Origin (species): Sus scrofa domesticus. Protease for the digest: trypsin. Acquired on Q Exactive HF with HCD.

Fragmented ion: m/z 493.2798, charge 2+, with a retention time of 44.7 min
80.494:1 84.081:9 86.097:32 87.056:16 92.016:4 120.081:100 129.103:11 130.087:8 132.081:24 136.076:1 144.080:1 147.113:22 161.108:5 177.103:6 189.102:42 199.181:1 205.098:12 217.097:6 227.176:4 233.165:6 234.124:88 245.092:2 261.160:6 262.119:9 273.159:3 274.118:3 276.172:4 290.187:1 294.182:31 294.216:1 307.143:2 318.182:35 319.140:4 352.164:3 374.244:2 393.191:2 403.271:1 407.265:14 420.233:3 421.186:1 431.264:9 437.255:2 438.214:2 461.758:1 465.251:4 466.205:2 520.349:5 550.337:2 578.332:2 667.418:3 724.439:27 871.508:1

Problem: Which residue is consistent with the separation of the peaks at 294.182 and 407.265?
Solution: Taking the difference yields 113.083, in agreement with leucine or isoleucine (L/I), residue mass 113.084.

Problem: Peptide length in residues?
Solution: 8 residues long.

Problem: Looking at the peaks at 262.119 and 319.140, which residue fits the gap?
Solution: Observed difference: 57.021. Matching residue: glycine (G). Residue mass: 57.021.

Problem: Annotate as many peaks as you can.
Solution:
147.113: y(1)
294.182: y(2)
407.265: y(3)
520.349: y(4)
667.418: y(5)
724.439: y(6)
871.508: y(7)
262.119: b(2)
319.140: b(3)
466.205: b(4)
129.103: y(1)-H2O
130.087: y(1)-NH3
276.172: y(2)-H2O
87.056: a(1)
234.124: a(2)
438.214: a(4)
177.103: internal FG-CO
199.181: internal IL-CO
205.098: internal FG
227.176: internal IL
233.165: internal FI-CO
261.160: internal FI
318.182: internal GFI
352.164: internal FGF
374.244: internal FIL
431.264: internal GFIL
465.251: internal FGFI
84.081: imm K-NH3
86.097: imm L/I
120.081: imm F

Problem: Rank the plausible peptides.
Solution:
1. [Carbamidomethyl]-GFGFILFK	probable

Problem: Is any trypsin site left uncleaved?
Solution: Count: 0.